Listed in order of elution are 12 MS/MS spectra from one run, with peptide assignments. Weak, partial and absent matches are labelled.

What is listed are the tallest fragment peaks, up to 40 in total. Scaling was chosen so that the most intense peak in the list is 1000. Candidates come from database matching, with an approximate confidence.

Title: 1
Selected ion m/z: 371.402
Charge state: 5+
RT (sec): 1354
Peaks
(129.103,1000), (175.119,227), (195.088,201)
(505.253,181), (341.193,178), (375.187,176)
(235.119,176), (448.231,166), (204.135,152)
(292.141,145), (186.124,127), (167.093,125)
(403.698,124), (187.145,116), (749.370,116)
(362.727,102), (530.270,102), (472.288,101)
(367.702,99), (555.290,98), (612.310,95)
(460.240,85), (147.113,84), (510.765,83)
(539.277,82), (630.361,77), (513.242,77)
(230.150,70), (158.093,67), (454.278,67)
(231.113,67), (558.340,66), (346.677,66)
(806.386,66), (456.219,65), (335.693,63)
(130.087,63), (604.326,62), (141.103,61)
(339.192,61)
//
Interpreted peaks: 147.113 -> y(1) +K; 204.135 -> y(2) +G; 341.193 -> y(3) +H; 456.219 -> y(4) +D; 555.290 -> y(5) +V; 749.370 -> y(6) +H[Carbamidomethyl]; 375.187 -> y(6) 2+; 806.386 -> y(7) +G; 403.698 -> y(7) 2+; 460.240 -> y(8) 2+ +I; 510.765 -> y(9) 2+ +T; 539.277 -> y(10) 2+ +G; 230.150 -> b(2) +TK; 339.192 -> b(6) 2+; 129.103 -> y(1)-H2O; 130.087 -> y(1)-NH3; 186.124 -> y(2)-H2O; 530.270 -> y(10)-H2O 2+; 448.231 -> internal PHVN
Candidate: TKPHVNVGTIGH[Carbamidomethyl]VDHGK
Assignment confidence: 0.45
Lower-ranked matches: TKPHVNVGTIGHVD[Carbamidomethyl]HGK [0.30]; anything else [0.25]
Too few site-determining ions to place the modification firmly.
Neutral mass: 1851.974 Da

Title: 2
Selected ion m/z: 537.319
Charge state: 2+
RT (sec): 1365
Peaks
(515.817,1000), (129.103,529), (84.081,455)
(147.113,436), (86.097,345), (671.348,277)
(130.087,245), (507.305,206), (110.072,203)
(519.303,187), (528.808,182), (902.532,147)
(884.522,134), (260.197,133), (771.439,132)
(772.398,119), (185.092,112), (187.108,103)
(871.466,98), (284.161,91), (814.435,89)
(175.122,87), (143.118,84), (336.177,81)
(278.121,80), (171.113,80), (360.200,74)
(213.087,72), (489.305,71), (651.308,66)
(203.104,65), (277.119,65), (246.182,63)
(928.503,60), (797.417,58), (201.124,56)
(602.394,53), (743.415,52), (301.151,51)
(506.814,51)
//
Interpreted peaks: 147.113 -> y(1) +K; 260.197 -> y(2) +I; 489.305 -> y(5) +TGA; 602.394 -> y(6) +I; 902.532 -> y(9) +GDK; 743.415 -> b(7); 814.435 -> b(8) +A; 129.103 -> y(1)-H2O; 130.087 -> y(1)-NH3; 884.522 -> y(9)-H2O; 797.417 -> b(8)-NH3; 528.808 -> p-NH3 2+; 301.151 -> internal GDK; 84.081 -> immonium K-NH3; 86.097 -> immonium L/I
Candidate: K[Carbamyl]GDKITGAIK
Assignment confidence: 0.70
Lower-ranked matches: [Carbamyl]-KGDKITGAIK [0.10]; KGDK[Carbamyl]ITGAIK [0.10]
Too few site-determining ions to place the modification firmly.
Neutral mass: 1072.623 Da

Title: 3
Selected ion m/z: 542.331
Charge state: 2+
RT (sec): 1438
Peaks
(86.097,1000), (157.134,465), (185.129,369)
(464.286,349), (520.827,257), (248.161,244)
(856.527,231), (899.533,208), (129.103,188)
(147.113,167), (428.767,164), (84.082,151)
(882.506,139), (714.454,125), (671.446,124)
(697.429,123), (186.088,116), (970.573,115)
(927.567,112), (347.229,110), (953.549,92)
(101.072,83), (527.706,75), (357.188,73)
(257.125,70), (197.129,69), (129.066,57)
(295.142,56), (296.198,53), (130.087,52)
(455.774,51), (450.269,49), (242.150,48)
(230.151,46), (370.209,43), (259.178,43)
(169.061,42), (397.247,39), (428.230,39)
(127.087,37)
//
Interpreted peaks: 147.113 -> y(1) +K; 248.161 -> y(2) +T; 347.229 -> y(3) +V; 714.454 -> y(6) +K[Carbamyl]PV; 899.533 -> y(8) +GQ; 450.269 -> y(8) 2+; 970.573 -> y(9) +A; 185.129 -> b(2) +IA; 242.150 -> b(3) +G; 370.209 -> b(4) +Q; 129.103 -> y(1)-H2O; 130.087 -> y(1)-NH3; 230.151 -> y(2)-H2O; 697.429 -> y(6)-NH3; 882.506 -> y(8)-NH3; 953.549 -> y(9)-NH3; 157.134 -> a(2); 129.066 -> internal AG; 186.088 -> internal GQ; 197.129 -> internal PV; 257.125 -> internal AGQ; 296.198 -> internal PVV; 357.188 -> internal GQK[Carbamyl]; 397.247 -> internal PVVT; 84.082 -> immonium K-NH3; 86.097 -> immonium L/I; 101.072 -> immonium Q
Candidate: IAGQK[Carbamyl]PVVTK
Assignment confidence: 0.80
Lower-ranked matches: anything else [0.20]
Neutral mass: 1082.647 Da

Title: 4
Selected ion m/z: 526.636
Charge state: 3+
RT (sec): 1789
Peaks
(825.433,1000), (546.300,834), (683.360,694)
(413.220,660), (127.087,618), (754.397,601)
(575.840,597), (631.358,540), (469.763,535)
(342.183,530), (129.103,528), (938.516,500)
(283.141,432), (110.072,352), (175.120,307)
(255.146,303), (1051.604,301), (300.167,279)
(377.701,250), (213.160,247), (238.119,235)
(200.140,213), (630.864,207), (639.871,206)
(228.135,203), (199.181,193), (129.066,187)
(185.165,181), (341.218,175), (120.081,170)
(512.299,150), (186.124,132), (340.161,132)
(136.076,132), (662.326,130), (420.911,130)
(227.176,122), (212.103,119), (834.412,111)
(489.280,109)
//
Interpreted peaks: 175.120 -> y(1) +R; 489.280 -> y(4) +NSL; 546.300 -> y(5) +G; 683.360 -> y(6) +H; 342.183 -> y(6) 2+; 754.397 -> y(7) +A; 377.701 -> y(7) 2+; 825.433 -> y(8) +A; 413.220 -> y(8) 2+; 938.516 -> y(9) +I; 469.763 -> y(9) 2+; 1051.604 -> y(10) +L; 575.840 -> y(11) 2+ +V; 639.871 -> y(12) 2+ +Q; 129.066 -> b(2) +AG; 300.167 -> b(3) +K[Carbamyl]; 630.864 -> y(12)-H2O 2+; 631.358 -> y(12)-NH3 2+; 283.141 -> b(3)-NH3; 255.146 -> b(5)-H2O 2+; 185.165 -> internal VL-CO; 199.181 -> internal LI-CO; 200.140 -> internal QV-CO; 213.160 -> internal VL; 227.176 -> internal LI; 228.135 -> internal QV; 341.218 -> internal QVL; 110.072 -> immonium H
Candidate: AGK[Carbamyl]QVLIAAHGNSLR
Assignment confidence: 0.90
Protein match: 2,3-bisphosphoglycerate-dependent phosphoglycerate mutase (gpmA, A0A0J5WZM1); Neutral mass: 1576.886 Da; Residues whose order the peaks leave open: A1-G2, N12-L14

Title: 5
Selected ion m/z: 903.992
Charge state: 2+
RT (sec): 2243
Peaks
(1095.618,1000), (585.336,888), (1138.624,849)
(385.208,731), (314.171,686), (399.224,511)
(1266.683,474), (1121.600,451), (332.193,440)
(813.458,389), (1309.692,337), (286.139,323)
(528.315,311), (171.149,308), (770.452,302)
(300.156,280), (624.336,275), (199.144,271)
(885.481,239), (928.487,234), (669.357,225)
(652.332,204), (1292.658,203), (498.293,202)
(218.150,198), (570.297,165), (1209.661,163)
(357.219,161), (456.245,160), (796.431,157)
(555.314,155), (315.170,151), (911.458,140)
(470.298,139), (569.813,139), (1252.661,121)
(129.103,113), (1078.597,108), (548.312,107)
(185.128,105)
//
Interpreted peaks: 218.150 -> y(2) +AK; 332.193 -> y(3) +N; 528.315 -> y(5) +PV; 585.336 -> y(6) +G; 813.458 -> y(8) +GK[Carbamyl]; 928.487 -> y(9) +D; 1138.624 -> y(11) +PI; 569.813 -> y(11) 2+; 1252.661 -> y(12) +N; 1309.692 -> y(13) +G; 199.144 -> b(2) +VV; 314.171 -> b(3) +D; 385.208 -> b(4) +A; 498.293 -> b(5) +L; 555.314 -> b(6) +G; 669.357 -> b(7) +N; 129.103 -> y(1)-H2O; 315.170 -> y(3)-NH3; 796.431 -> y(8)-NH3; 911.458 -> y(9)-NH3; 1121.600 -> y(11)-NH3; 1292.658 -> y(13)-NH3; 652.332 -> b(7)-NH3; 171.149 -> a(2); 470.298 -> a(5); 185.128 -> internal AL; 286.139 -> internal VDA; 300.156 -> internal DAL; 399.224 -> internal VDAL
Candidate: VVDALGNPIDGK[Carbamyl]GPVNAK
Assignment confidence: 0.90
Neutral mass: 1805.969 Da; Residues whose order the peaks leave open: P8-I9, G11-K12, P14-V15, A17-K18

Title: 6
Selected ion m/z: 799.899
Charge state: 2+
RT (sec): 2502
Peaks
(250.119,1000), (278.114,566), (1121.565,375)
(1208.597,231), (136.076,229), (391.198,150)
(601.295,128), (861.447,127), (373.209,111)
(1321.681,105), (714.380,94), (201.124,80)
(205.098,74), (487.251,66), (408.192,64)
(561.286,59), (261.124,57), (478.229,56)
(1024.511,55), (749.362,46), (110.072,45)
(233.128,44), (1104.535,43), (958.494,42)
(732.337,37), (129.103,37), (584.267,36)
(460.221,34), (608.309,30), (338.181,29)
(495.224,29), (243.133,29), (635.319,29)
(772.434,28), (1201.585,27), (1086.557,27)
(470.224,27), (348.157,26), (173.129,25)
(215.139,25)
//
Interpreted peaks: 373.209 -> y(3) +PEK; 487.251 -> y(4) +N; 601.295 -> y(5) +N; 714.380 -> y(6) +I; 861.447 -> y(7) +F; 1024.511 -> y(8) +Y; 1121.565 -> y(9) +P; 561.286 -> y(9) 2+; 1208.597 -> y(10) +S; 1321.681 -> y(11) +L; 278.114 -> b(2) +[Carbamidomethyl]-GY; 391.198 -> b(3) +L; 478.229 -> b(4) +S; 129.103 -> y(1)-H2O; 470.224 -> y(4)-NH3; 584.267 -> y(5)-NH3; 1104.535 -> y(9)-NH3; 460.221 -> b(4)-H2O; 250.119 -> a(2); 173.129 -> internal LS-CO; 201.124 -> internal LS; 233.128 -> internal PY-CO; 261.124 -> internal PY; 348.157 -> internal SPY; 408.192 -> internal PYF; 495.224 -> internal SPYF; 635.319 -> internal PYFIN; 749.362 -> internal PYFINN; 136.076 -> immonium Y
Candidate: [Carbamidomethyl]-GYLSPYFINNPEK
Assignment confidence: 0.70
Lower-ranked matches: anything else [0.30]
Neutral mass: 1597.783 Da

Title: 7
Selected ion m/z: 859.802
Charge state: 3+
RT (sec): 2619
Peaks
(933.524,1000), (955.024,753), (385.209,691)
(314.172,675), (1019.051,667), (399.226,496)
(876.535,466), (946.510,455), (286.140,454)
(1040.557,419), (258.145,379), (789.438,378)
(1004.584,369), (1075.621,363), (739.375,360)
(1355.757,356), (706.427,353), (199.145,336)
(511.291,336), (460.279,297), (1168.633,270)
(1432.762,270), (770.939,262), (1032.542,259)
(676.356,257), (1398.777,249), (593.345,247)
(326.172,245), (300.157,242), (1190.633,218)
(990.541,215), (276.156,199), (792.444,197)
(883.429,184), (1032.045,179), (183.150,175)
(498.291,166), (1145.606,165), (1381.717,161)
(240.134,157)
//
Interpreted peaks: -
Candidate: not identified
Neutral mass: 2576.384 Da

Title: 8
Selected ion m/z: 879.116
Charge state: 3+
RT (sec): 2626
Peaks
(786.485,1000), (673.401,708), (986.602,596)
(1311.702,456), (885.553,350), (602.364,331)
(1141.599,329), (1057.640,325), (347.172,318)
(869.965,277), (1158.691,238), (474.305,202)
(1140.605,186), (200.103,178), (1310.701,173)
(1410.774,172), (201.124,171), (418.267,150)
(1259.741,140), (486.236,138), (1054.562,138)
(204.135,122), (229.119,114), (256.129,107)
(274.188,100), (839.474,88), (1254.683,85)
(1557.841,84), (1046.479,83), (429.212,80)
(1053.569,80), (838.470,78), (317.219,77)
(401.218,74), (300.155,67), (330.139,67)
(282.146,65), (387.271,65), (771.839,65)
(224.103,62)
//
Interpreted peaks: 274.188 -> y(2) +VR; 387.271 -> y(3) +I; 474.305 -> y(4) +S; 602.364 -> y(5) +Q; 673.401 -> y(6) +A; 786.485 -> y(7) +L; 885.553 -> y(8) +V; 986.602 -> y(9) +T; 1057.640 -> y(10) +A; 1158.691 -> y(11) +T; 1259.741 -> y(12) +T; 229.119 -> b(2) +EV; 300.155 -> b(3) +A; 1046.479 -> b(10); 282.146 -> b(3)-H2O; 201.124 -> a(2); 200.103 -> internal AQ
Candidate: EVASK[Carbamyl]TSDNAGDGTTTATVLAQSIVR
Assignment confidence: 0.85
Lower-ranked matches: anything else [0.15]
Neutral mass: 2634.326 Da; Residues whose order the peaks leave open: E1-V2, S4-A10, G11-T14, V25-R26

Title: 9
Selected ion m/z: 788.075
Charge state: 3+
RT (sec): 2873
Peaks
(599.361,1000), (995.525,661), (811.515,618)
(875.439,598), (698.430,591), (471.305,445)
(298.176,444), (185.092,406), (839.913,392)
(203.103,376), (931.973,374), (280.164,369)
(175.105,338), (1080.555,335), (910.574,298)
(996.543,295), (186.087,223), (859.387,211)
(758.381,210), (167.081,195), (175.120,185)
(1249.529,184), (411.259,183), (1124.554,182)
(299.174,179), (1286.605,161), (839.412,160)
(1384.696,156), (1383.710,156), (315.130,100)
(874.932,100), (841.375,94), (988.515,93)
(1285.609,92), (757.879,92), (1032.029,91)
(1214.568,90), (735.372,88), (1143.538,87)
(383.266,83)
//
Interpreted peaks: 175.120 -> y(1) +R; 471.305 -> y(4) +PAK; 599.361 -> y(6) +GA; 698.430 -> y(7) +V; 811.515 -> y(8) +L; 910.574 -> y(9) +V; 1384.696 -> y(13); 758.381 -> y(14) 2+ +M; 839.913 -> y(15) 2+ +Y; 875.439 -> y(16) 2+ +A; 931.973 -> y(17) 2+ +I; 988.515 -> y(18) 2+ +I; 1032.029 -> y(19) 2+ +S; 1080.555 -> y(20) 2+ +P; 203.103 -> b(2) +TT; 185.092 -> b(2)-H2O; 175.105 -> a(2); 280.164 -> internal PSI-H2O; 298.176 -> internal PSI; 411.259 -> internal PSII
Candidate: TTPSIIAYMDDN[Deamidated]EVLVGAPAKR
Assignment confidence: 0.85
Lower-ranked matches: anything else [0.15]
Neutral mass: 2361.203 Da; Residues whose order the peaks leave open: D10-E13, G17-A18, P19-K21

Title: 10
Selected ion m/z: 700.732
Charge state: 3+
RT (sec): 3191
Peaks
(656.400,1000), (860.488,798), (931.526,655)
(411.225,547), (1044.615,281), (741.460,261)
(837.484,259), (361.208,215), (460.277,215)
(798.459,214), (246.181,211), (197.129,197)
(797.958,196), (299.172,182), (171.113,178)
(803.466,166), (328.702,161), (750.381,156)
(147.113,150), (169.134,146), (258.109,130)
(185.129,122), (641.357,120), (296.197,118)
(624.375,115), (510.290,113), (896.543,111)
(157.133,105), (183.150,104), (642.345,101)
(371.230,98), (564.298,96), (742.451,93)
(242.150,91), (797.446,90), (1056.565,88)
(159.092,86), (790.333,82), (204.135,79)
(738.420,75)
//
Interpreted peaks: 147.113 -> y(1) +K; 246.181 -> y(2) +V; 361.208 -> y(3) +D; 460.277 -> y(4) +V; 656.400 -> y(6) +PV; 328.702 -> y(6) 2+; 803.466 -> y(7) +F; 860.488 -> y(8) +G; 931.526 -> y(9) +A; 1044.615 -> y(10) +L; 171.113 -> b(2) +GI; 299.172 -> b(3) +Q; 642.345 -> b(6) +ETL; 1056.565 -> b(10); 157.133 -> internal LA-CO; 169.134 -> internal PV-CO; 185.129 -> internal LA; 197.129 -> internal PV; 242.150 -> internal IQ; 258.109 -> internal QE; 296.197 -> internal PVV; 411.225 -> internal PVVD; 510.290 -> internal PVVDV
Candidate: GIQETLK[Carbamyl]SGVLAGFPVVDVK
Assignment confidence: 0.90
Protein match: Elongation factor G (fusA, A0A0J5VT33); Neutral mass: 2099.174 Da; Residues whose order the peaks leave open: G1-I2, E4-L6, K7-V10, P15-V16

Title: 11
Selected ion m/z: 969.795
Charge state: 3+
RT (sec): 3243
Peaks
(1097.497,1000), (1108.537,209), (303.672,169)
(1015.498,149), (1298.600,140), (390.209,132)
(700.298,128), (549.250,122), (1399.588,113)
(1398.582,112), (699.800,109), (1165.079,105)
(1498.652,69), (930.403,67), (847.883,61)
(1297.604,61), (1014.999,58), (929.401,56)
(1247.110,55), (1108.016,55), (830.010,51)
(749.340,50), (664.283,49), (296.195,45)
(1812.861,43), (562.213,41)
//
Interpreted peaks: 390.209 -> y(3) +SQR; 929.401 -> y(7); 549.250 -> y(9) 2+ +PA; 1297.604 -> y(11) +TV; 1108.016 -> y(20) 2+; 1097.497 -> b(10); 1398.582 -> b(13) +TEA; 562.213 -> b(5)-H2O; 1399.588 -> b(13) 13C
Candidate: TAEDYLGEPVTEAVITVPAYFNDSQR + a sodium ion in place of a proton (+21.982 Da) (site open)
Assignment confidence: 0.40
Lower-ranked matches: anything else [0.60]
Neutral mass: 2906.363 Da

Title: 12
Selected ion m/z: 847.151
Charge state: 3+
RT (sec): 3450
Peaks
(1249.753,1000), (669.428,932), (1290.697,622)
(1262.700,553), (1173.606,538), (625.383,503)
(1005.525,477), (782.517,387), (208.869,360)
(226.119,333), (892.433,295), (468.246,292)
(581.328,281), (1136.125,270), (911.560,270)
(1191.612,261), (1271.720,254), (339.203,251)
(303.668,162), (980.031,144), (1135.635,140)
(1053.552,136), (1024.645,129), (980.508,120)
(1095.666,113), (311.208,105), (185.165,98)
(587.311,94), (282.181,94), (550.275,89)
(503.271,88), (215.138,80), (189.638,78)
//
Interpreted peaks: 669.428 -> y(6); 782.517 -> y(7) +I; 911.560 -> y(8) +E; 1024.645 -> y(9) +L; 1095.666 -> y(10) +A; 1249.753 -> y(12) +PG; 625.383 -> y(12) 2+; 1135.635 -> y(22) 2+; 892.433 -> b(9); 1005.525 -> b(10) +L; 1191.612 -> b(12) +VS; 1290.697 -> b(13) +V; 339.203 -> b(4)-H2O; 1173.606 -> b(12)-H2O; 1262.700 -> a(13); 226.119 -> internal PGA; 282.181 -> internal PLA; 468.246 -> internal PGALE; 581.328 -> internal PGALEI
Candidate: LGVSGEDVLLVSVPGALEIPLALQK, carrying a sodium ion in place of a proton (+21.982 Da) at an undetermined site
Assignment confidence: 0.40
Lower-ranked matches: anything else [0.60]
Neutral mass: 2538.431 Da

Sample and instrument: Taxonomy: Burkholderia sp. H5.7(2011). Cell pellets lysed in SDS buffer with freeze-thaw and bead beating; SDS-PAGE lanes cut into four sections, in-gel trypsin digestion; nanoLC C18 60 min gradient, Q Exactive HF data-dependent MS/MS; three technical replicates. Conditions of this sample: strain: SRS-46; genome: SAMN08567954; material: cells; treatment: untreated (no uranium); dose: 0 µM uranium; time: 1 day; medium: 4 M medium with 0.04% yeast extract. Proteins were cut into peptides with trypsin.